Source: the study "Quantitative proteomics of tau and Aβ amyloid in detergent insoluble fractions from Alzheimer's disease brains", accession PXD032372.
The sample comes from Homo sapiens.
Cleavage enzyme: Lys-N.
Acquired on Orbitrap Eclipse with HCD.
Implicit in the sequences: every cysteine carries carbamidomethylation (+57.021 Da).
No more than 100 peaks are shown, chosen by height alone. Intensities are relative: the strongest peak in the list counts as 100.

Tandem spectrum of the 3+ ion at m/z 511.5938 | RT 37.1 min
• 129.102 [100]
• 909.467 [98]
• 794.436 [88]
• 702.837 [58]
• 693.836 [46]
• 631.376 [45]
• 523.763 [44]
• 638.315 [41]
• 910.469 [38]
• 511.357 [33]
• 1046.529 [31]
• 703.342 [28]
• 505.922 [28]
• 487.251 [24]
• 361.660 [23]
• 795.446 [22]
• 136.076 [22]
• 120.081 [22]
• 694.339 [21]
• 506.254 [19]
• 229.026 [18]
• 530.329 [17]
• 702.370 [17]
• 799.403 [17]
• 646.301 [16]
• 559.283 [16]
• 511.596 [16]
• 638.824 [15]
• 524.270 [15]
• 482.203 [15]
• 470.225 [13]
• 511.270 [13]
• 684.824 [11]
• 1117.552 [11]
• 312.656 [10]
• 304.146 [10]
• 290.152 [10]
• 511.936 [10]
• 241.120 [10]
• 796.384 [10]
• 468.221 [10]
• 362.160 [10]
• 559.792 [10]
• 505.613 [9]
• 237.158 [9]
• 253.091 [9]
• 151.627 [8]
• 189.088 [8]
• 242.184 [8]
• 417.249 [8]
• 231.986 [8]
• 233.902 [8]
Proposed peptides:
1. KESAAHDYTLREL (prob. 99%)
Elemental formula: C66H105N19O23
Matched intensity: 67%
Protein: Tyrosine-protein phosphatase non-receptor type 11 (PTPN11, Q06124)
Residues: 389-401
Protein's organism: Homo sapiens
Observed mass: 1531.760 Da
Residues whose order the peaks leave open: S3-A4, R11-L13
Peak annotations:
ion	m/z
y7	909.467
y6	794.436
y12^2	702.837
y12-18^2	693.836
y5	631.376
y8^2	523.763
y11^2	638.315
y7+i	910.469
y8	1046.529
y12^2+i	703.342
precursor-17^3	505.922
b5	487.251
b7-17^2	361.660
y6+i	795.446
imm(Y)	136.076
y12-18^2+i	694.339
precursor-17^3+i	506.254
y4	530.329
y9^2	559.283
precursor^3	511.596
b5-17	470.225
y9	1117.552
b6^2	312.656
b6-17^2	304.146
b2-17	241.120
b7-17^2+i	362.160
int(HD)	253.091
y3	417.249